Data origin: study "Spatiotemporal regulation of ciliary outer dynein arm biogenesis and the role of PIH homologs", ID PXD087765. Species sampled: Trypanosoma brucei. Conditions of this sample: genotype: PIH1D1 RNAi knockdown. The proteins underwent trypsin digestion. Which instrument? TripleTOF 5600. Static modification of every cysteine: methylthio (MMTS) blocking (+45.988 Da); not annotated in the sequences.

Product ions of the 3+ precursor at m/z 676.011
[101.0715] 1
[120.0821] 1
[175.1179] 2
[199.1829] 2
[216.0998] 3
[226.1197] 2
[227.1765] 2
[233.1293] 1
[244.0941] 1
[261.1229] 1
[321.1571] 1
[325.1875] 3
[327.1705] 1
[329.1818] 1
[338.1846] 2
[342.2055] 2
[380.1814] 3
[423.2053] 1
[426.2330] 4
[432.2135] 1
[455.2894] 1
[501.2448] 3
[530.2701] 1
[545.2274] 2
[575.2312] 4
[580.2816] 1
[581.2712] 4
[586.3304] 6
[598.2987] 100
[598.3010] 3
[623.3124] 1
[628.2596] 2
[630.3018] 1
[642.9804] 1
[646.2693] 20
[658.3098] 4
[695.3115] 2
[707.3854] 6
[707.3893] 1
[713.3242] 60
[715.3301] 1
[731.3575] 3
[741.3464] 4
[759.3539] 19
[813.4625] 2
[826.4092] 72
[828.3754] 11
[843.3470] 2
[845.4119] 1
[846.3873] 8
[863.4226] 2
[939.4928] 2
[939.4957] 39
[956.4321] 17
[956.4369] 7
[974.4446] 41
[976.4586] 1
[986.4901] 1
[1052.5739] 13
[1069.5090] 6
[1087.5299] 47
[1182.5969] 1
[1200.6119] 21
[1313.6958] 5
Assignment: TPQVCALSQLLLDPYYR (confident)
Explained intensity: 85%
Backbone bonds with an ion: 14 of 16
From protein: Myotubularin phosphatase domain-containing protein (Tb06.3A7.200, Q585F9)
Species: Trypanosoma brucei
Ions assigned: 598.2987 -> y4; 826.4092 -> y6; 713.3242 -> y5; 1087.5299 -> b10; 974.4446 -> b9; 1200.6119 -> b11; 646.2693 -> b6; 759.3539 -> b7; 956.4321 -> b9-H2O; 1052.5739 -> y8; 828.3754 -> b8-H2O; 846.3873 -> b8; 1069.5090 -> b10-H2O; 1313.6958 -> b12; 741.3464 -> b7-H2O; 581.2712 -> y4-NH3; 658.3098 -> int. PQVCAL; 575.2312 -> b5; 426.2330 -> b4; 216.0998 -> int. SQ; 325.1875 -> int. PQV; 501.2448 -> y3; 731.3575 -> a7; 628.2596 -> b6-H2O; 342.2055 -> int. LLD; 545.2274 -> int. PQVCA; 939.4928 -> y7; 227.1765 -> int. LL; 226.1197 -> int. PQ; 199.1829 -> int. LL-CO; 175.1179 -> y1; 338.1846 -> y2; 695.3115 -> y5-H2O; 327.1705 -> b3; 329.1818 -> int. LSQ; 261.1229 -> int. PY; 101.0715 -> immonium Q; 321.1571 -> y2-NH3; 455.2894 -> int. LLLD; 1182.5969 -> b11-H2O; 233.1293 -> int. PY-CO; 580.2816 -> y4-H2O